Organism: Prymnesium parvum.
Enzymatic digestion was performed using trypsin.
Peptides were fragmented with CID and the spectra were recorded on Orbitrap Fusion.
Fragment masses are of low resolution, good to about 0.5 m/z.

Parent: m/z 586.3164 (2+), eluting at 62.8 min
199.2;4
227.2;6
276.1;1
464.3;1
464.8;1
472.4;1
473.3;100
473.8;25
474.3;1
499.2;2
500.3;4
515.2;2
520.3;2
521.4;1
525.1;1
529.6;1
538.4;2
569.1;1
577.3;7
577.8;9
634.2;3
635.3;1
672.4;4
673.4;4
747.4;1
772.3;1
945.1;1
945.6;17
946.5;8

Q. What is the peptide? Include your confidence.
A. LLPTLNDETR - very strong, 99%

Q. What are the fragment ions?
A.
634.2: y(5)
945.6: y(8)
473.3: y(8)^2
227.2: b(2)
538.4: b(5)
199.2: a(2)
577.3: parent-H2O^2
946.5: y(8) 13C

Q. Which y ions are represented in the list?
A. y5 and y8.

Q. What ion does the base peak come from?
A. You are looking at y(8)^2 at m/z 473.3, which corresponds to the last 8 residues (PTLNDETR), charge 2+.